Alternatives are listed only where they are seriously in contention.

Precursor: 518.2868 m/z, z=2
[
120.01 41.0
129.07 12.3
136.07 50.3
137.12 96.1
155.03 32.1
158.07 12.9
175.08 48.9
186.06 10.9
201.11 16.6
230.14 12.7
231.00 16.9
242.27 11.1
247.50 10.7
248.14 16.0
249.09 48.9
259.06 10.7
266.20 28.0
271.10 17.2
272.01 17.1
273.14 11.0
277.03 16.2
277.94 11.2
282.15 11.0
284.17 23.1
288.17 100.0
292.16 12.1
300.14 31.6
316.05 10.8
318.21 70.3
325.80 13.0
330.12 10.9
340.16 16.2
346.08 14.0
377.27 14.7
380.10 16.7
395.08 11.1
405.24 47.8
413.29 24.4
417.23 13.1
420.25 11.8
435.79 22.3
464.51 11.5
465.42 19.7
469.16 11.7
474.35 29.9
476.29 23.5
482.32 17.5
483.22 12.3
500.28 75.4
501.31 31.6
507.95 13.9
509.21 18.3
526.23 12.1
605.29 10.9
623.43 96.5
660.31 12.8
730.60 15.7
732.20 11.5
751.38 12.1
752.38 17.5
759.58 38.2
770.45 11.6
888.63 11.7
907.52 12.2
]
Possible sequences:
* FEK[Label:13C(6)15N(2)]PLEEK[Label:13C(6)15N(2)]: 0.99
Calculated monoisotopic mass: 1034.5619 Da
Error: -2.8 ppm
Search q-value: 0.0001
Protein: SERPINE1 mRNA-binding protein 1 (SERBP1, Q8NC51)
Position in protein: 138-145
Protein's organism: Homo sapiens
Observed mass: 1034.559 Da
Identified fragments: {"y(1)-H2O": 137.12, "y(1)": 155.03, "a(2)": 249.09, "y(2)-H2O": 266.20, "b(2)": 277.03, "y(2)": 284.17, "y(3) or b(3)": 413.29, "y(4)": 526.23, "y(5)": 623.43, "b(6)": 752.38, "y(6)": 759.58, "y(7)": 888.63}

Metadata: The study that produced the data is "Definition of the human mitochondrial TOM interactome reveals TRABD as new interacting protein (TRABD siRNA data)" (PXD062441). Biological source: Homo sapiens. The peptides come from proteins digested with trypsin. Fragmentation: HCD; instrument: Orbitrap Ascend. Fragment tolerance: 0.5 m/z.